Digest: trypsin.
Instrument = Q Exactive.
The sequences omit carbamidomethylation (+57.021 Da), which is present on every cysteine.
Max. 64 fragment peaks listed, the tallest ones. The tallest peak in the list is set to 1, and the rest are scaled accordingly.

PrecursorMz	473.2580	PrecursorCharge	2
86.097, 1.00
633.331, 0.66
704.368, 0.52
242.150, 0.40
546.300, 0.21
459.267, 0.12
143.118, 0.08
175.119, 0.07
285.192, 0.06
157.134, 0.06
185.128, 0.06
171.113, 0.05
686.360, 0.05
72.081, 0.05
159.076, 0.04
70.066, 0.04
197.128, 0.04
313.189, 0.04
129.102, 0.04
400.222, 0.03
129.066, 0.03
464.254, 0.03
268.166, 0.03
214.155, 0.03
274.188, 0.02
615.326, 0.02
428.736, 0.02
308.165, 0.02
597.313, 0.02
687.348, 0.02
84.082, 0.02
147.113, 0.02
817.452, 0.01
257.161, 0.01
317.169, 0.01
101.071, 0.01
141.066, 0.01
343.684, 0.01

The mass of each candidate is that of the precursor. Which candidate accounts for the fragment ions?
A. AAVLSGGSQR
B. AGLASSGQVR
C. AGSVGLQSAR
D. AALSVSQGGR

Answer: B

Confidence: 0.99
Identified fragments: 72.081: Imm-V | 86.097: Imm-L/I | 101.071: a2 | 129.066: b2 | 141.066: internal-AS-H2O | 143.118: internal-GL-CO | 157.134: internal-LA-CO | 159.076: internal-AS | 171.113: internal-GL | 175.119: y1 | 185.128: internal-LA | 214.155: a3 | 242.150: b3 | 257.161: y2-NH3 | 274.188: y2 | 285.192: a4 | 308.165: y6-H2O^2 | 313.189: b4 | 317.169: y6^2 | 343.684: y7-H2O^2 | 400.222: b5 | 428.736: y9-H2O^2 | 459.267: y4 | 464.254: parent-H2O^2 | 546.300: y5 | 615.326: y6-H2O | 633.331: y6 | 686.360: y7-H2O | 687.348: y7-NH3 | 704.368: y7 | 817.452: y8